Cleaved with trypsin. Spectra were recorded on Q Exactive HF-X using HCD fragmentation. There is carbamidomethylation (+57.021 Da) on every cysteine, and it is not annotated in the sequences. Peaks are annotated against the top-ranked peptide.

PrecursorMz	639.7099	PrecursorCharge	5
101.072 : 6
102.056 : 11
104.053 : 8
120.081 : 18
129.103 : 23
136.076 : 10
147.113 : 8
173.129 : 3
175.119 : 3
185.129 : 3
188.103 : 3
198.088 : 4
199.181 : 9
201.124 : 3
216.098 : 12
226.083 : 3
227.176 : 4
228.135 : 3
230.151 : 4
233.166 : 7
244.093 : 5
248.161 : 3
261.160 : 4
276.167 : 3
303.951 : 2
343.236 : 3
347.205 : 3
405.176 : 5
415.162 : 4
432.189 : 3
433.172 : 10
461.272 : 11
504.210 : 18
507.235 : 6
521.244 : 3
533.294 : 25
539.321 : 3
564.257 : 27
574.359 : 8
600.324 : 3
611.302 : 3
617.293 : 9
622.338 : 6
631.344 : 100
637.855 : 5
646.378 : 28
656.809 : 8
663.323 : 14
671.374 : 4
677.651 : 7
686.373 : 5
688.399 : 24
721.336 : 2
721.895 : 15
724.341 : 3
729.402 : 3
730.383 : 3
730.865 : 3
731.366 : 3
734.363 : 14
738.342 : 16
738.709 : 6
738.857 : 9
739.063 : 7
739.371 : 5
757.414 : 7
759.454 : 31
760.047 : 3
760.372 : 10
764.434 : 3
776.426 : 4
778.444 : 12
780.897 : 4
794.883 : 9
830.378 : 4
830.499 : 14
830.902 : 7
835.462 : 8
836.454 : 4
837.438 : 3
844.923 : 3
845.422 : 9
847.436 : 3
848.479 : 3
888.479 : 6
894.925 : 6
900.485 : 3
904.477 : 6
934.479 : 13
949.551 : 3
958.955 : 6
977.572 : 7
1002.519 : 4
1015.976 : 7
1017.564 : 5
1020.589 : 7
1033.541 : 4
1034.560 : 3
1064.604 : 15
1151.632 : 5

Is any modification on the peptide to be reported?
No modification to report.

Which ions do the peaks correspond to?
175.119 y1 +R | 276.167 y2 +T | 347.205 y3 +A | 507.235 y4 +C | 564.257 y5 +G | 663.323 y6 +V | 734.363 y7 +A | 934.479 y9 +SI | 1033.541 y10 +V | 656.809 b10^2 | 738.342 b11^2 +Y | 794.883 b12^2 +I | 894.925 b14^2 +AE | 958.955 b15^2 +Q | 1015.976 b16^2 +N | 677.651 b16^3 | 721.336 b17^3 +M | 230.151 a2 | 228.135 int AVG | 432.189 int NMVS | 101.072 imm. Q | 102.056 imm. E | 104.053 imm. M | 120.081 imm. F | 136.076 imm. Y

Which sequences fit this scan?
KEHPDRFIECYIAEQNMVSIAVGCATR [very high]
Likely co-fragmented peptide: KISELDAFLKEPALNEANLSNLK/4 at m/z 640.10, with 147.113 y1 | 461.272 y4 | 574.359 y5 | 686.373 b6 | 688.399 y6 | 757.414 b7 | 888.479 y8 | 904.477 b8 | 1002.519 y9 | 1017.564 b9